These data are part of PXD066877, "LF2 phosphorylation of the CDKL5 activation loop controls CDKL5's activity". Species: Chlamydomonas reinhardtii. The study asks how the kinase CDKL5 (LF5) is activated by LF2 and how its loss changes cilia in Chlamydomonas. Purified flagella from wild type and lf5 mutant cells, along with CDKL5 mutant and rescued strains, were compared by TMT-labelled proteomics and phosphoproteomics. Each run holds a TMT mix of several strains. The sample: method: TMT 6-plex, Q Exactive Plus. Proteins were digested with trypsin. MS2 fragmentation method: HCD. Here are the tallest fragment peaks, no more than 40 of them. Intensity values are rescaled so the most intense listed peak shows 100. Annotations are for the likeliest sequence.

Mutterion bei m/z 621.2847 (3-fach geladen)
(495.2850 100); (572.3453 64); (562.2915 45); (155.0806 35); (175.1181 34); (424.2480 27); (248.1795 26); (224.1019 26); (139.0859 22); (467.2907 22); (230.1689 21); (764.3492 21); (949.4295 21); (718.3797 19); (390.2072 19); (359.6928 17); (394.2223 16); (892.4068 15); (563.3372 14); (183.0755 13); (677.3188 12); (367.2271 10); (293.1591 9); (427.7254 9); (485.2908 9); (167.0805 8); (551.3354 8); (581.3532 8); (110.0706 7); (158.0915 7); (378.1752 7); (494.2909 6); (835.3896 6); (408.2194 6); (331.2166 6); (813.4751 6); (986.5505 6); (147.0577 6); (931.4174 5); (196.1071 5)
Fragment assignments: 110.0706 (Imm-H); 155.0806 (int. PG); 158.0915 (y(1)-NH3); 175.1181 (y(1)); 230.1689 (whole tag); 359.6928 (b(6)-H3PO4++); 367.2271 (b(1)); 408.2194 (b(7)-H3PO4++); 424.2480 (b(2)); 467.2907 (a(3)); 495.2850 (b(3)); 562.2915 (y(6)); 677.3188 (y(7)); 718.3797 (b(6)-H3PO4); 764.3492 (y(8)); 835.3896 (y(9)); 892.4068 (y(10)); 931.4174 (y(11)-H2O); 949.4295 (y(11))
Proposed peptide: [+229.1629]-HGAPGS[+79.9663]PGGASDGGTTAR
Chance of being right: 0.99
Elemental formula: C69[13C]4H118N24[15N]O30P | Monoisotopic mass: 1860.8319 Da | Matched intensity: 60% | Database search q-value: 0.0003 | Source protein: PAS domain-containing protein (CHLRE_08g362100v5, A0A2K3DGM5) | Taxon: Chlamydomonas reinhardtii